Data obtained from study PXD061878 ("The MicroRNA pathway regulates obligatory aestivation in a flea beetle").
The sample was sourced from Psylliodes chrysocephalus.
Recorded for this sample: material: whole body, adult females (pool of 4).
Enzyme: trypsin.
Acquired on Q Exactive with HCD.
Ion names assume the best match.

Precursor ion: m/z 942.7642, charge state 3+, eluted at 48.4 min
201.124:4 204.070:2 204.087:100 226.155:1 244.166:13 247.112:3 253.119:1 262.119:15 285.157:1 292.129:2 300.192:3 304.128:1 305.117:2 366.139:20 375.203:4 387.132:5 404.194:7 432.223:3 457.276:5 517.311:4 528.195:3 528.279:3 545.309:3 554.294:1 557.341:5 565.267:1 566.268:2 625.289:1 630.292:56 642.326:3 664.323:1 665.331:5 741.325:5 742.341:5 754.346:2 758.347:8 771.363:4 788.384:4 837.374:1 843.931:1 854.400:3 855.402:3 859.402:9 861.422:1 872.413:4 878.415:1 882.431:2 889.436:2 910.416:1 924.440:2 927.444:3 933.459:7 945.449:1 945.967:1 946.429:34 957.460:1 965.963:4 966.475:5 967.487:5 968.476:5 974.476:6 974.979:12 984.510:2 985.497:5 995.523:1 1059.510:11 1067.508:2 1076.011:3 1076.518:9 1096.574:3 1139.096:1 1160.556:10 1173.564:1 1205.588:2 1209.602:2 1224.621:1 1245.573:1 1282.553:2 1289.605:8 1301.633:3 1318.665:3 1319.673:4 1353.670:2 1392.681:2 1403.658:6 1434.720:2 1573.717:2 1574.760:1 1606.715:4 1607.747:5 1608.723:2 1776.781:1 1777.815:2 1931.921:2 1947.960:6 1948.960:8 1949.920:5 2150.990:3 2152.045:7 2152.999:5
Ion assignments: oxonium HexNAc 204.087; y5 630.292; y8 946.429; oxonium HexHexNAc 366.139; b2 262.119; y2 244.166; Y0(2+) 13C 974.979; y9 1059.510; y10 1160.556; y7 859.402; Y0 13C 1948.960; y6 758.347; y11 1289.605; y3 404.194; Y0 1947.960; Y0(2+) 974.476; y12 1403.658; internal PEC[+57.0215] 387.132; b9-17 985.497; y6-17 741.325; b3 375.203; internal IS 201.124; b8-17 872.413; a5 517.311; b7-17 771.363; b12 13C 1319.673; b7 788.384; b5-17 528.279; b5 545.309; b12 1318.665; oxonium Hex2HexNAc 528.195; b6-17 642.326; b4 432.223; b12-17 1301.633; Y1(2+) 1076.011; b9-18 984.510; b8 889.436; internal NLG 285.157; b11-17 1173.564; y2-18 226.155; y15(2+) 843.931
First choice: FNLGLNETISTQPEC[+57.0215]PK plus an N-glycan near 876 Da; its composition is open, taking the precursor as the M+2 isotope peak (90%)
Observed mass: 2825.271 Da